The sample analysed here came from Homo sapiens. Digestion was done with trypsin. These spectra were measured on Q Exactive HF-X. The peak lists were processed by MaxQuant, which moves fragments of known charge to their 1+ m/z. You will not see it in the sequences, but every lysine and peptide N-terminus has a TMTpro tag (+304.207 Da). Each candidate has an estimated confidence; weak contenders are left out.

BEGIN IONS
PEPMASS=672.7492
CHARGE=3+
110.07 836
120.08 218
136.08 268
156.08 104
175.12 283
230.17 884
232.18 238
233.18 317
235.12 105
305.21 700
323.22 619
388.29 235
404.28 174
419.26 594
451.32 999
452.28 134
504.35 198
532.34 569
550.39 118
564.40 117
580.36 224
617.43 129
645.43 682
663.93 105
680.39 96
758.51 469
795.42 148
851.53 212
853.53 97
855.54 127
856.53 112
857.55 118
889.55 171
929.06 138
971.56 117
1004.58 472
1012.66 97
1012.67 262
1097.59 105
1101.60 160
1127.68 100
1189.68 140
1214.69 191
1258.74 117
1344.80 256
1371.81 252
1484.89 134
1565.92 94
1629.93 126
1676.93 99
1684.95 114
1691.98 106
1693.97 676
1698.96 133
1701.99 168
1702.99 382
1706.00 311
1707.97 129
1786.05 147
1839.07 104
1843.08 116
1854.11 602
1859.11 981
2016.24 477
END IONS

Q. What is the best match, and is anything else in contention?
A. NLLLMDKEK (0.99)

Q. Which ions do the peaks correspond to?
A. 305.21: intact tag | 419.26: b1 | 451.32: y1 | 504.35: a2 | 532.34: b2 | 580.36: y2 | 617.43: a3 | 645.43: b3 | 758.51: b4 | 889.55: b5 | 1004.58: b6 | 1012.67: y3 | 1127.68: y4 | 1258.74: y5 | 1371.81: y6 | 1484.89: y7 | 1565.92: b8 | 2016.24: p

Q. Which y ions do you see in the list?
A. y1, y2, y3, y4, y5, y6 and y7.